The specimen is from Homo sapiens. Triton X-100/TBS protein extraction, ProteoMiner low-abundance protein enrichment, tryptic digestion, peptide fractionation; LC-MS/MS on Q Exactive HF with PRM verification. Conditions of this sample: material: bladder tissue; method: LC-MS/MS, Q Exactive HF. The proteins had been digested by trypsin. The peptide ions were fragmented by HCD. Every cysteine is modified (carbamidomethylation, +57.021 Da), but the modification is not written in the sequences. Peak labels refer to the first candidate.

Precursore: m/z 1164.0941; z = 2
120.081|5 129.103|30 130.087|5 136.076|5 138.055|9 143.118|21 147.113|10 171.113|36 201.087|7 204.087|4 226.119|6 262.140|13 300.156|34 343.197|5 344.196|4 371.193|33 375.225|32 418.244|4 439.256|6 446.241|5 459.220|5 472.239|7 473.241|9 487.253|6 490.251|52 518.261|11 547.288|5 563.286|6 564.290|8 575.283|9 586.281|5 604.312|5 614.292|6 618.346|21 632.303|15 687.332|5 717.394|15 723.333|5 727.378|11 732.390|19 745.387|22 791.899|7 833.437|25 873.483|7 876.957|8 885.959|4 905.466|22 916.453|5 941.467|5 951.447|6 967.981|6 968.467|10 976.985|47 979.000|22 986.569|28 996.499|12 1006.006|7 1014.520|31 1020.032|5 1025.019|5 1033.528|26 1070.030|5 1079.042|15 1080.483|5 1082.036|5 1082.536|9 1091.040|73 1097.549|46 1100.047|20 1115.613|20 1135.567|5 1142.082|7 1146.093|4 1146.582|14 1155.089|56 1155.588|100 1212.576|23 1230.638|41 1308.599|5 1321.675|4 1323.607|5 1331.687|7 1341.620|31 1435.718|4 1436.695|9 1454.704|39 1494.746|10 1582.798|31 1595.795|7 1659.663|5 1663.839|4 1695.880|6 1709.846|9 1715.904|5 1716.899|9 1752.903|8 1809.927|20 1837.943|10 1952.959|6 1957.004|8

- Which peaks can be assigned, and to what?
  1155.588 (precursor-17(2+)); 1091.040 (b20(2+)); 1155.089 (precursor-18(2+)); 490.251 (y4); 976.985 (b18(2+)); 1097.549 (y9); 1230.638 (b12); 1454.704 (y12); 171.113 (b2); 300.156 (b3); 371.193 (b4); 375.225 (y3); 1582.798 (y13); 1341.620 (y11); 1014.520 (y18(2+)); 129.103 (y1-18); 986.569 (b10); 1033.528 (b19(2+)); 833.437 (y7); 1212.576 (y10); 979.000 (y17(2+)); 905.466 (y16(2+)); 745.387 (b8); 618.346 (y5); 143.118 (a2); 1115.613 (b11); 1809.927 (y16); 732.390 (y6); 717.394 (a8); 1079.042 (y19(2+)); 632.303 (b7); 262.140 (y2); 996.499 (y8); 727.378 (b8-18); 518.261 (b5); 1494.746 (b14); 968.467 (b18-17(2+)); 1837.943 (b17); 147.113 (y1); 1709.846 (b16); 1082.536 (b20-17(2+)); 575.283 (b6); 1436.695 (y12-18); 1957.004 (y17); 876.957 (y15(2+)); 1752.903 (y15); 1595.795 (b15); 791.899 (y13(2+)); 1331.687 (b13); 472.239 (y4-18); 873.483 (b9); 1006.006 (y18-17(2+)); 201.087 (internal EA); 1695.880 (y14); 1952.959 (b18); 614.292 (b7-18); 967.981 (b18-18(2+)); 120.081 (imm. F); 1082.036 (b20-18(2+)); 547.288 (a6); 1070.030 (y19-18(2+)); 1323.607 (y11-18); 1025.019 (b19-17(2+)); 136.076 (imm. Y); 604.312 (a7); 459.220 (internal TNKD); 343.197 (a4); 130.087 (y1-17); 344.196 (internal TNK)

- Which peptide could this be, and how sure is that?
  1. GLEAFGGLKLEDTYTNKDLDK, 99%